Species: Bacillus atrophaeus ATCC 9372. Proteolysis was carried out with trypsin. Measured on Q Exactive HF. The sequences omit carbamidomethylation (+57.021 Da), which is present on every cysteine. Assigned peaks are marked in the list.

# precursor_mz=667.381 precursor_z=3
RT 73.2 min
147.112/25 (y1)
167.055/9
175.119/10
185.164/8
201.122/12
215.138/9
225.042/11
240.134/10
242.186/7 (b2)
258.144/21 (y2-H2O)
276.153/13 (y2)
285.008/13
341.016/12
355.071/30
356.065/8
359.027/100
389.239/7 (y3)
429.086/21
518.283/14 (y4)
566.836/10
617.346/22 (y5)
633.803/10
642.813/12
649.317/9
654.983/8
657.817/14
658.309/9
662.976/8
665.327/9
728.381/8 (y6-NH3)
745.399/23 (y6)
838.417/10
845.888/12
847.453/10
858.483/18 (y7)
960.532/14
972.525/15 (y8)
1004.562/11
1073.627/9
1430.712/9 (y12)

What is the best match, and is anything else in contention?
KLISKDTELNLQVEIEK
Estimated confidence: 0.99

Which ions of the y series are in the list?
y1, y2, y3, y4, y5, y6, y7, y8 and y12.

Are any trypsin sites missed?
Missed cleavages: 2; C-terminal to K1 and K5.